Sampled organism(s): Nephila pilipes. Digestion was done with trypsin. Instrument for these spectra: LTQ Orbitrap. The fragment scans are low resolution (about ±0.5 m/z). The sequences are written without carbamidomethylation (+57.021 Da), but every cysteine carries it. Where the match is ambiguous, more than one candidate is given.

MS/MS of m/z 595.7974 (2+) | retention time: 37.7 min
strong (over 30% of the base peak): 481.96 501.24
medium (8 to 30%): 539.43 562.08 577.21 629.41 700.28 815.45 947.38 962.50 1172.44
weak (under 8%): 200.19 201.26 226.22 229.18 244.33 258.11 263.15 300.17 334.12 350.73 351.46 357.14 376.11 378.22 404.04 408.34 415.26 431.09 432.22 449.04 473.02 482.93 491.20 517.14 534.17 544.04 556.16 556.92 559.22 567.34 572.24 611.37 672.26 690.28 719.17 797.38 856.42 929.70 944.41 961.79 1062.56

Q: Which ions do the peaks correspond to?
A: y(2)-H2O+ (226.22), b(2)+ (229.18), y(2)+ (244.33), y(6)++ (350.73), y(7)++ (408.34), y(8)++ (481.96), b(4)+ (491.20), y(4)+ (501.24), a(5)+ (534.17), y(9)++ (539.43), b(5)-H2O+ (544.04), b(5)+ (562.08), y(5)-H2O+ (611.37), y(5)+ (629.41), b(6)+ (690.28), y(6)+ (700.28), y(7)-H2O+ (797.38), y(7)+ (815.45), b(8)+ (947.38), y(8)+ (962.50)

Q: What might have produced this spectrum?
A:
- LDFDAKPCPK | secure

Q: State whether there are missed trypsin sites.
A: No, none.

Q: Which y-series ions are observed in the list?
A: y2, y4, y5, y6, y7, y8 and y9.